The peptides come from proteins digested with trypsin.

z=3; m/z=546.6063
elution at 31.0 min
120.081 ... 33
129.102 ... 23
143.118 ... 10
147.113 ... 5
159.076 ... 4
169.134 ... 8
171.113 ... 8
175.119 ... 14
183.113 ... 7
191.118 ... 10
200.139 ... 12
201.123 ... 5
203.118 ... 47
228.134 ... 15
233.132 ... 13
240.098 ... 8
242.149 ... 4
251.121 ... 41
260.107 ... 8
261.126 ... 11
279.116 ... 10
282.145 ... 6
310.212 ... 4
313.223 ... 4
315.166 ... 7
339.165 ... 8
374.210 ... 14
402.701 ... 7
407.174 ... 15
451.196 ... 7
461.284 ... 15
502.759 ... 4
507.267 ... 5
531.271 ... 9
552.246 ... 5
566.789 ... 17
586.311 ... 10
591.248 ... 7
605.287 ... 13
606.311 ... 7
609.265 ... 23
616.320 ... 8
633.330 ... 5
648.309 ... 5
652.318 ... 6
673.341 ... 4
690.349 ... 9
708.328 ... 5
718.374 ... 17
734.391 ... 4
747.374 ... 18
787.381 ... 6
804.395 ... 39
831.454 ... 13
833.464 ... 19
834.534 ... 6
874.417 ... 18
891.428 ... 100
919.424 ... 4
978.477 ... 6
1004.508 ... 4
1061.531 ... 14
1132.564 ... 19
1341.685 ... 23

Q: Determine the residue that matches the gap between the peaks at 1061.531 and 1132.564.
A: The two peaks differ by 71.033; this matches alanine (A), residue mass 71.037.

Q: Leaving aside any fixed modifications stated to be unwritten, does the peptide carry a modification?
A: The answer is no.

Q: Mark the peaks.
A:
m/z 175.119: y1 +R
m/z 461.284: y4 +GTK
m/z 633.330: y6 +GD
m/z 690.349: y7 +G
m/z 804.395: y9 +GG
m/z 402.701: y9++
m/z 1004.508: y11 +LS
m/z 502.759: y11++
m/z 1061.531: y12 +G
m/z 531.271: y12++
m/z 1132.564: y13 +A
m/z 566.789: y13++
m/z 616.320: y14++ +V
m/z 279.116: b2 +FM
m/z 407.174: b3 +Q
m/z 747.374: b7
m/z 891.428: b9 +SG
m/z 1341.685: y15-H2O
m/z 874.417: b9-NH3
m/z 251.121: a2
m/z 143.118: internal VA-CO
m/z 159.076: internal GT
m/z 171.113: internal VA
m/z 183.113: internal LS-H2O
m/z 200.139: internal QV-CO
m/z 201.123: internal LS
m/z 228.134: internal QV
m/z 242.149: internal AGL
m/z 260.107: internal MQ
m/z 315.166: internal GLSG
m/z 120.081: imm(F)

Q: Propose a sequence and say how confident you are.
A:
* FMQVAGLSGGGGDGTKR - confident
Probably mixed in: GVNVHVIGGPVGTGSC[Carbamidomethyl]K (3+, m/z 546.62): y1 147.113, y4 451.196, b5 507.267, y5 552.246, y6 609.265, y7 708.328, b9 833.464, y10 919.424